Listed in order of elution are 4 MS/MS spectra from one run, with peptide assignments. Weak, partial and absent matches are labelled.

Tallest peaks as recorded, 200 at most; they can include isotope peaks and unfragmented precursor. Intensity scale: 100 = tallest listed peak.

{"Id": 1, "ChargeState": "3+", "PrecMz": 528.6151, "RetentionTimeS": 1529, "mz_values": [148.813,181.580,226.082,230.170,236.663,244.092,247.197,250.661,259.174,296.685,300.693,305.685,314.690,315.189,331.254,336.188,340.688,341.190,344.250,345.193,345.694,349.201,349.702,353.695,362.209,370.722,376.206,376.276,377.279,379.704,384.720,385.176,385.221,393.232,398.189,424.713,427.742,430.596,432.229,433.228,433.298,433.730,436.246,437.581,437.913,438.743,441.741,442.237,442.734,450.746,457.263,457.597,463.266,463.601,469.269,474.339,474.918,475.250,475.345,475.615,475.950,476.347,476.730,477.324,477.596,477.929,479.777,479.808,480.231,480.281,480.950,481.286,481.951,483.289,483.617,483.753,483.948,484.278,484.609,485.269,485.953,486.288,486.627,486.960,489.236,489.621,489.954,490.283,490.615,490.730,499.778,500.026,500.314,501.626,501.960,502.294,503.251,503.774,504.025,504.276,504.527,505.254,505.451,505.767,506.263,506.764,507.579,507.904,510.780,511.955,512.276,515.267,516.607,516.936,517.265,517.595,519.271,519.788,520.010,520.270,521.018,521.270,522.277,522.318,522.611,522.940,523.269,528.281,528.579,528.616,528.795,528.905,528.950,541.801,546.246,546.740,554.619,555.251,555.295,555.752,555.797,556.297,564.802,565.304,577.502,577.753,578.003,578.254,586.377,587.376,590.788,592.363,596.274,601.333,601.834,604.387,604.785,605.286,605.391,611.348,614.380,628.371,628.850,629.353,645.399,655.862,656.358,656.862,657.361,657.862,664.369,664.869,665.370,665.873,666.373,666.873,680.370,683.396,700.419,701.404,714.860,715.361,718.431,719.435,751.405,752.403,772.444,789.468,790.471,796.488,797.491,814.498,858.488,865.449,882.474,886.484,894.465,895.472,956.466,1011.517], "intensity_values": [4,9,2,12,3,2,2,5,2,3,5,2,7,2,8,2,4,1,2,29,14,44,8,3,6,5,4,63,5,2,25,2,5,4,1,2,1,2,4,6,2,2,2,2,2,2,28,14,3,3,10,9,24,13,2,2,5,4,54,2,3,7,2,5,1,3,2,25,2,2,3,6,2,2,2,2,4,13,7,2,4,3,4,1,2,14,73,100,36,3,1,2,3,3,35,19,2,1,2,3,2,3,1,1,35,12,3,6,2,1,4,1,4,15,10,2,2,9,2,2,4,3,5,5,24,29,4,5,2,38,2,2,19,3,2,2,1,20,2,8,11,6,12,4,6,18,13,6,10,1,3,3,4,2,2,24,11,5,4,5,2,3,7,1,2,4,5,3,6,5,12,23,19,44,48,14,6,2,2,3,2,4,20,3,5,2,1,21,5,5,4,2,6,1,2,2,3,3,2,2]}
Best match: [TMT6plex]-RNQS[Phospho]ANEVK[TMT6plex] (99%)
Taxon: Plasmodium falciparum
What each peak is: tag ion (230.170), b2++ (250.661), b3-H2O++ (305.685), b3++ (314.690), b3++ 13C (315.189), b4-H3PO4++ (349.201), b4-H3PO4++ 13C (349.702), y1 (376.276), y1 13C (377.279), b5-H3PO4++ (384.720), b5-H3PO4++ 13C (385.221), b4++ (398.189), b6-H3PO4++ (441.741), y2 (475.345), y2 13C (476.347), b2-NH3 (483.289), b6++ (490.730), b2 (500.314), b7-H3PO4++ (506.263), b7-H3PO4++ 13C (506.764), prec-H2O+++ (522.611), prec-NH3+++ (522.940), prec+++ (528.616), prec+++ 13C (528.950), b7-H2O++ (546.246), b7-NH3++ (546.740), b7++ (555.251), b7++ 13C (555.752), b8-H3PO4++ (555.797), b8-H3PO4++ 13C (556.297), y3-H2O (586.377), y3-H2O 13C (587.376), y8-H2O++ (590.788), b8-NH3++ (596.274), y3 (604.387), b8++ (604.785), b8++ 13C (605.286), y3 13C (605.391), b3-NH3 (611.348), b3 (628.371), y4-H2O (700.419), y4-NH3 (701.404), y4 (718.431), y4 13C (719.435), y5-NH3 (772.444), y5 (789.468), y5 13C (790.471), y6-H3PO4 (858.488), b6-H3PO4 (882.474), y6 (956.466), b7-H3PO4 (1011.517)

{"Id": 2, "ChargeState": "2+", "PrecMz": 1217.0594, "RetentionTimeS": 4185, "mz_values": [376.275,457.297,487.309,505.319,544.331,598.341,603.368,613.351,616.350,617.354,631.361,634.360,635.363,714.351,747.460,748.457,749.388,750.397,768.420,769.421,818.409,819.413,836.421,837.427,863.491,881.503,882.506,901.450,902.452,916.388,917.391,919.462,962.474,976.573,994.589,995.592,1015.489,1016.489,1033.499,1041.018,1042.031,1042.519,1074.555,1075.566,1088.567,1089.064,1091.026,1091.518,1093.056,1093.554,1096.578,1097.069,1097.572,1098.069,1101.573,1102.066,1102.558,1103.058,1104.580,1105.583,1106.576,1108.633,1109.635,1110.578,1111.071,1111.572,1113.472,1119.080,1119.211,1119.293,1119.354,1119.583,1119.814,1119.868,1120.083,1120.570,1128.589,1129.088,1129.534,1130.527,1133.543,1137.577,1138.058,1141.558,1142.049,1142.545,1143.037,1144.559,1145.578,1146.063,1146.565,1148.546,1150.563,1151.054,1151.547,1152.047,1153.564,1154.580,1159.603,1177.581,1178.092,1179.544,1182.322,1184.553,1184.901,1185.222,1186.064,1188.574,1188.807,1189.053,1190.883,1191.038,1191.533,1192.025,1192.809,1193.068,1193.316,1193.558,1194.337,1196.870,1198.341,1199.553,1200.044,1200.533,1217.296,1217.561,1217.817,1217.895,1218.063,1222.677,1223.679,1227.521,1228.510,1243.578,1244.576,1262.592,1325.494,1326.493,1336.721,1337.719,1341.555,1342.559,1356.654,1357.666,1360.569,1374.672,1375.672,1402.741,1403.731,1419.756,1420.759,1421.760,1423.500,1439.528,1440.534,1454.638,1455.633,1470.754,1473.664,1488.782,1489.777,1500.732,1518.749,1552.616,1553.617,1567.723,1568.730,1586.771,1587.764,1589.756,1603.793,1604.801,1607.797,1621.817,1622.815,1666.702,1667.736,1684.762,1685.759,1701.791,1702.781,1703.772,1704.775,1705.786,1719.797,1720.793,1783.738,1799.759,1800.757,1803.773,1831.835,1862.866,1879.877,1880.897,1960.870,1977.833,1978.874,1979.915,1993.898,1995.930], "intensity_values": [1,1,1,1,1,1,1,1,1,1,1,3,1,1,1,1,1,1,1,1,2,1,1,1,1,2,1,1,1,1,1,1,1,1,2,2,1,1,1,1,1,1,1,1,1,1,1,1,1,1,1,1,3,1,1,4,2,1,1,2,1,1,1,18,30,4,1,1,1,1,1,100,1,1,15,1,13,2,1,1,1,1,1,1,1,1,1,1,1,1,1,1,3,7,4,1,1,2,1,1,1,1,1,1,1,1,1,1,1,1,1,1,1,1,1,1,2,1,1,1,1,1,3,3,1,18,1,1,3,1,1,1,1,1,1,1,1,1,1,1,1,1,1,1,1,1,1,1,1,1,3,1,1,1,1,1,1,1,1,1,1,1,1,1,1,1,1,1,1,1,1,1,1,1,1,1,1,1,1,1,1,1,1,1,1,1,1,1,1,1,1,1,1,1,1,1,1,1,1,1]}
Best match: [TMT6plex]-LNSSHIINNNT[Phospho]S[Phospho]DEEK[TMT6plex] (90%)
Taxon: Plasmodium falciparum
What each peak is: y1 (376.275), b2 (457.297), y2-H2O (487.309), y2 (505.319), b3 (544.331), a4 (603.368), b4-H2O (613.351), y3-H2O (616.350), y3-H2O 13C (617.354), b4 (631.361), y3 (634.360), y3 13C (635.363), y4 (749.388), y4 13C (750.397), b5 (768.420), b5 13C (769.421), y5-H3PO4 (818.409), y5-H3PO4 13C (819.413), b6-H2O (863.491), b6 (881.503), b6 13C (882.506), y5 (916.388), y5 13C (917.391), b7-H2O (976.573), b7 (994.589), b7 13C (995.592), b8 (1108.633), b8 13C (1109.635), y7-H3PO4 (1113.472), b9 (1222.677), b9 13C (1223.679), y8-H3PO4 (1227.521), y8 (1325.494), y8 13C (1326.493), b10 (1336.721), y9-H3PO4 (1341.555), y9-H3PO4 13C (1342.559), b11-H3PO4 (1419.756), y9 (1439.528), y9 13C (1440.534), y10-H3PO4 (1454.638), b11-NH3 (1500.732), y10 (1552.616), y10 13C (1553.617), y11-H3PO4 (1567.723), b12-H3PO4 (1586.771), b12-H2O (1666.702), b12 (1684.762), b12 13C (1685.759), b13-H3PO4 (1701.791), b13 (1799.759)

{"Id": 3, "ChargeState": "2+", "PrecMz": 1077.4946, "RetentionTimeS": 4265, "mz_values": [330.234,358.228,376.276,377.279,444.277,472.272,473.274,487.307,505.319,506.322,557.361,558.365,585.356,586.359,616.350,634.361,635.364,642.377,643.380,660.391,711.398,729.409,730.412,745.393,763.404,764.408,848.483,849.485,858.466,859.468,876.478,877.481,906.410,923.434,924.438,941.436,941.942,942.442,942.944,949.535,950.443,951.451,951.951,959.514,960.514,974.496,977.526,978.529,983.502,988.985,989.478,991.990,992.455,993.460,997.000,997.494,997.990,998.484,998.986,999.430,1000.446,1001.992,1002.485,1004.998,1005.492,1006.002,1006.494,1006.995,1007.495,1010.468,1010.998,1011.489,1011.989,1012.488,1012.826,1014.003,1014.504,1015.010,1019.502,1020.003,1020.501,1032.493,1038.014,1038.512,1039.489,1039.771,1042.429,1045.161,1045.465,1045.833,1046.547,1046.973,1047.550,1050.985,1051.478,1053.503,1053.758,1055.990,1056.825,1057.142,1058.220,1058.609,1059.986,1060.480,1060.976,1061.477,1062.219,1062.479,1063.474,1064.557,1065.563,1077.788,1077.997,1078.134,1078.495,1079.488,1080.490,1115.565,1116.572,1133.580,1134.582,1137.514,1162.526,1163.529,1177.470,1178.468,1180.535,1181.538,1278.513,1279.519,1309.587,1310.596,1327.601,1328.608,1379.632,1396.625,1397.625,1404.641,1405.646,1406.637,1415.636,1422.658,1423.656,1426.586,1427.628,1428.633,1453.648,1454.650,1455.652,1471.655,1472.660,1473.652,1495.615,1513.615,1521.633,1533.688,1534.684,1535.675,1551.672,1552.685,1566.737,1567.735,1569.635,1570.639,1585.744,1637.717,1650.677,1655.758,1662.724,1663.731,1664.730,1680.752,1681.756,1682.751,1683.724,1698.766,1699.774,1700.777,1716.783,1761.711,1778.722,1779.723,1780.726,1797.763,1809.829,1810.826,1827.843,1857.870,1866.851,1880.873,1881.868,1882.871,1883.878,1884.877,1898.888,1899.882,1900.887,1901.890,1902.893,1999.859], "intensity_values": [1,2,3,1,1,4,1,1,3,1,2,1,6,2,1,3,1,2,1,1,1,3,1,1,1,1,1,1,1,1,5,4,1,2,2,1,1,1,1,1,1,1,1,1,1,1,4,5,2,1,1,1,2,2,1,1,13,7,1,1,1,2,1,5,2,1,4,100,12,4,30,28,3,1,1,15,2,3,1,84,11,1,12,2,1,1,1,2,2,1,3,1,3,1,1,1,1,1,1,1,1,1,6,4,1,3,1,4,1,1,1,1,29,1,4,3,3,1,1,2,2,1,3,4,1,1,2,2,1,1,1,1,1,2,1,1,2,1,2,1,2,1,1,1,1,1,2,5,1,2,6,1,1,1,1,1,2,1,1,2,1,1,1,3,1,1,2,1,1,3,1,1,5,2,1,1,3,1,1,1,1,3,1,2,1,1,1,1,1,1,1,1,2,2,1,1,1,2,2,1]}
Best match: [TMT6plex]-QNIGSFTS[Phospho]SC[Carbamidomethyl]EEEK[TMT6plex] (80%); [TMT6plex]-QNIGSFTSS[Phospho]C[Carbamidomethyl]EEEK[TMT6plex] (10%)
Taxon: Plasmodium falciparum
What each peak is (first sequence): a1 (330.234), b1 (358.228), y1 (376.276), y1 13C (377.279), a2 (444.277), b2 (472.272), b2 13C (473.274), y2-H2O (487.307), y2 (505.319), y2 13C (506.322), a3 (557.361), a3 13C (558.365), b3 (585.356), b3 13C (586.359), y3-H2O (616.350), y3 (634.361), y3 13C (635.364), b4 (642.377), b4 13C (643.380), b5-H2O (711.398), b5 (729.409), b5 13C (730.412), y4-H2O (745.393), y4 (763.404), y4 13C (764.408), a6 (848.483), b6-H2O (858.466), b6 (876.478), b6 13C (877.481), y5-NH3 (906.410), y5 (923.434), y5 13C (924.438), a7 (949.535), b7-H2O (959.514), b7 (977.526), b7 13C (978.529), y6-H2O (992.455), y6-H2O 13C (993.460), y6 (1010.468), b8-H3PO4 (1046.547), b8-H3PO4 13C (1047.550), b9-H3PO4 (1133.580), b9-H3PO4 13C (1134.582), y7 (1177.470), y8-H3PO4 (1180.535), y8-H3PO4 13C (1181.538), y8 (1278.513), y8 13C (1279.519), y9-H3PO4 (1327.601), b11-H3PO4 (1422.658), y11-H3PO4 (1471.655), y11 (1569.635), b13 (1778.722), y13-NH3 (1779.723), y13-NH3 13C (1780.726)

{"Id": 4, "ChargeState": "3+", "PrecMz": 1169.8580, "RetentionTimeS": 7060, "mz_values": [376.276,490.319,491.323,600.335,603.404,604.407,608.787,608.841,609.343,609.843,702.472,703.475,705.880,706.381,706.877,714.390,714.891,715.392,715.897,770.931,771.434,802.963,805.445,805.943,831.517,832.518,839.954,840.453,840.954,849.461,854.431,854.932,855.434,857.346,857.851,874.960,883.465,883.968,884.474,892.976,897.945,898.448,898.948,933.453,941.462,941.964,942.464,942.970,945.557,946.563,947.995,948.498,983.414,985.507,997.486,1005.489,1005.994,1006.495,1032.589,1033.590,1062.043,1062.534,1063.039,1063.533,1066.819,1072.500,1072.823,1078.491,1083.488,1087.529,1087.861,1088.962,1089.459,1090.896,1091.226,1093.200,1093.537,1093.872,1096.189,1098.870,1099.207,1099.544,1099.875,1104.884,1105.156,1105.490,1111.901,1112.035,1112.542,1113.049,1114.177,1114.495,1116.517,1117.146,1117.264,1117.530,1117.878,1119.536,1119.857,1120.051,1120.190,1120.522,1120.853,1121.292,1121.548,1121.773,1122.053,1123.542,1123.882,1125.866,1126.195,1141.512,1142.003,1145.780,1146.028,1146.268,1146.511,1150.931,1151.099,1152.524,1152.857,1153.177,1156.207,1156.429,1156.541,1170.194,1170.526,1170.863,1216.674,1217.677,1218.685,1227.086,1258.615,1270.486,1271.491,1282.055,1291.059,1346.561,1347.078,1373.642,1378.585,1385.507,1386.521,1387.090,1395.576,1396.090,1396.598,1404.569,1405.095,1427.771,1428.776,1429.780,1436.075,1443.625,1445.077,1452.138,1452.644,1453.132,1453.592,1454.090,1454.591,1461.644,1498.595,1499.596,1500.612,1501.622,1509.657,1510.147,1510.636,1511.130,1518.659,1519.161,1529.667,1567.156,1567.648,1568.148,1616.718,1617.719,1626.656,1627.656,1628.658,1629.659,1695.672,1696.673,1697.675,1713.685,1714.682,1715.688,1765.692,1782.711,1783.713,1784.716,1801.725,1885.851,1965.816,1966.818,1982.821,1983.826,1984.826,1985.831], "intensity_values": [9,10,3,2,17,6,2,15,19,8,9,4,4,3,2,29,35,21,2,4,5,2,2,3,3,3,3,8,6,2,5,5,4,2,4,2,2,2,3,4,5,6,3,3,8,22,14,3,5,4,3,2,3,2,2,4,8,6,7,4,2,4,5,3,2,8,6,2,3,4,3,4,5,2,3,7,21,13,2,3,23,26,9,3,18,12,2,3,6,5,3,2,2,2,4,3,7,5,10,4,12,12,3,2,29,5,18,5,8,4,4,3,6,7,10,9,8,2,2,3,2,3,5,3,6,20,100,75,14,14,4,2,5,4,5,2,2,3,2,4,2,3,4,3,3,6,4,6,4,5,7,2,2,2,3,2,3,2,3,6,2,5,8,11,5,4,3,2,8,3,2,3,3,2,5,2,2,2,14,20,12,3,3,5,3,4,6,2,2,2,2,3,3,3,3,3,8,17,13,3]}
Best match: [TMT6plex]-SSGY[Phospho]DSSYNDLQSSS[Phospho]LPNPSSNEVLNK[TMT6plex] (40%); [TMT6plex]-SSGY[Phospho]DSSYNDLQSS[Phospho]SLPNPSSNEVLNK[TMT6plex] (20%); [TMT6plex]-SSGYDS[Phospho]SYNDLQSSS[Phospho]LPNPSSNEVLNK[TMT6plex] (5%); [TMT6plex]-SSGYDSSY[Phospho]NDLQSSS[Phospho]LPNPSSNEVLNK[TMT6plex] (5%)
What each peak is (first sequence): y1 (376.276), y2 (490.319), y2 13C (491.323), y3 (603.404), y3 13C (604.407), y9++ (608.841), y9++ 13C (609.343), y9++ 13C2 (609.843), y4 (702.472), y4 13C (703.475), y11-NH3++ (705.880), y11-NH3++ 13C (706.381), y11-NH3++ 13C2 (706.877), y11++ (714.390), y11++ 13C (714.891), y11++ 13C2 (715.392), y11++ 13C3 (715.897), y12++ (770.931), y12++ 13C (771.434), y13-H3PO4++ (805.445), y13-H3PO4++ 13C (805.943), y5 (831.517), y5 13C (832.518), y13++ (854.431), y13++ 13C (854.932), y13++ 13C2 (855.434), y14++ (897.945), y14++ 13C (898.448), y14++ 13C2 (898.948), y15++ (941.462), y6 (945.557), y6 13C (946.563), y16++ (1005.489), y16++ 13C (1005.994), y16++ 13C2 (1006.495), y7 (1032.589), y7 13C (1033.590), y17++ (1062.043), y9 (1216.674), y9 13C (1217.677), y9 13C2 (1218.685), b9 (1270.486), b9 13C (1271.491), b10 (1385.507), b10 13C (1386.521), y11 (1427.771), y11 13C (1428.776), y11 13C2 (1429.780), b11 (1498.595), b11 13C (1499.596), b11 13C2 (1500.612), b11 13C3 (1501.622), b12 (1626.656), b12 13C (1627.656), b12 13C2 (1628.658), b12 13C3 (1629.659), b13-H2O (1695.672), b13-NH3 (1696.673), b13-NH3 13C (1697.675), b13 (1713.685), b13 13C (1714.682), b13 13C2 (1715.688), b14-H2O (1782.711), b14-H2O 13C (1783.713), b14-H2O 13C2 (1784.716), b16-H3PO4 (1982.821), b16-H3PO4 13C (1983.826), b16-H3PO4 13C2 (1984.826), b16-H3PO4 13C3 (1985.831)

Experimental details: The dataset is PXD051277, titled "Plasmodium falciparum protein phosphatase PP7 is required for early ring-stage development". The sample was obtained from Plasmodium falciparum 3D7. Experimental condition: strain: 3D7 DiCre PP7-HA:loxP; material: schizonts (saponin-lysed parasite pellet); medium: RPMI 1640 with Albumax II in human erythrocytes; extract: SMOAC phosphopeptide enrichment, basic reversed-phase fractionation; tmt channels: vehicle (DMSO) vs rapamycin-induced PP7 disruption, 5 each; fraction: fraction 4. Cleavage enzyme: trypsin. Mass spectrometer: Orbitrap Eclipse. Fragmentation method: CID.